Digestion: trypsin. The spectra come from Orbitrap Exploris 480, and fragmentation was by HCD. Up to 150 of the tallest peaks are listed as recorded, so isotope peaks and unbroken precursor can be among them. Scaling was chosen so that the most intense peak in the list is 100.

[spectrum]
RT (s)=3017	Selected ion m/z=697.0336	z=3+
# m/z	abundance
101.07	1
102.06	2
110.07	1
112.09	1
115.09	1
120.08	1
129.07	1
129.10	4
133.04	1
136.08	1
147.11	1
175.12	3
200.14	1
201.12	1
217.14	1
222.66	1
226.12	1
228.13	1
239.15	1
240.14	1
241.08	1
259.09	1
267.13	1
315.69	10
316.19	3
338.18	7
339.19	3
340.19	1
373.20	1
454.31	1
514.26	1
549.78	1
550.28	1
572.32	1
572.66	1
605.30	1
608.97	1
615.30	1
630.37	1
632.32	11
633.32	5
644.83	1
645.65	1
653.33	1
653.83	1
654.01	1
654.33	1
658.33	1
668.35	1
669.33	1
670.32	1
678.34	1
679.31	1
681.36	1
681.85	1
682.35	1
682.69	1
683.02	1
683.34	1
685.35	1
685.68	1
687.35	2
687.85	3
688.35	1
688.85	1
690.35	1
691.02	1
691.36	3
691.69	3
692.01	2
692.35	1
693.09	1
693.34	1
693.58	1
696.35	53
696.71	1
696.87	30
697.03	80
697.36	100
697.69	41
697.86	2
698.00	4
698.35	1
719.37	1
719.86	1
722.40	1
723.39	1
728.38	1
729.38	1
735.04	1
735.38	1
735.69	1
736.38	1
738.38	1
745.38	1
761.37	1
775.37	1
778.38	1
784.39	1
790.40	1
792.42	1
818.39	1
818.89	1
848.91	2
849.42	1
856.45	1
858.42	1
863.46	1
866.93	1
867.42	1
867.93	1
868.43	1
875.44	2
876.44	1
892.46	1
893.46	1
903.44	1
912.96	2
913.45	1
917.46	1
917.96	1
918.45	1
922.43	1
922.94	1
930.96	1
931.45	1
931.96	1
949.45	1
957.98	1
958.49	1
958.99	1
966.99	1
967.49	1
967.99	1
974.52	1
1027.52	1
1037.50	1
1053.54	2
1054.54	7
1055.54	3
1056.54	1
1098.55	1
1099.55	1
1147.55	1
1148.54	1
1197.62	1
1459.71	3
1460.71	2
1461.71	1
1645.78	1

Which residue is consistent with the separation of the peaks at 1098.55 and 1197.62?
Taking the difference yields 99.07, in agreement with valine (V), residue mass 99.07.

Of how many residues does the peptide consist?
Peptide length = 18 residues.

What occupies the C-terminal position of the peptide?
The residue is arginine (R).

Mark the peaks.
imm. Q at 101.07, imm. E at 102.06, imm. R-NH3 at 112.09, b2-NH3²⁺ at 120.08, imm. C(cam) at 133.04, y1 at 175.12, y3²⁺ at 222.66, b2-NH3 at 239.15, y5²⁺ at 315.69, y5²⁺+i at 316.19, y6²⁺ at 373.20, b4 at 454.31, b9²⁺ at 514.26, b10²⁺ at 549.78, b10²⁺+i at 550.28, y5 at 630.37, precursor-H2O³⁺ at 691.02, precursor-NH3³⁺ at 691.36, precursor-NH3³⁺+i at 691.69, precursor³⁺ at 697.03, b6 at 728.38, b6+i at 729.38, y13²⁺ at 761.37, y14²⁺ at 818.39, y14²⁺+i at 818.89, b7 at 856.45, y15²⁺ at 867.93, y15²⁺+i at 868.43, y7-NH3 at 875.44, y7-NH3+i at 876.44, y7 at 892.46, y7+i at 893.46, y16²⁺ at 917.46, y16²⁺+i at 917.96, y16²⁺+2i at 918.45, b17²⁺ at 957.98, b17²⁺+i at 958.49, b17²⁺+2i at 958.99, y8-NH3 at 974.52, b9 at 1027.52, b10 at 1098.55, b10+i at 1099.55, b11 at 1197.62, b13 at 1459.71, b13+i at 1460.71, b13+2i at 1461.71, b15 at 1645.78

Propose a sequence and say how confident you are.
VRVVNC[+57.0215]QGNAVFDGELRR
ID confidence: 0.99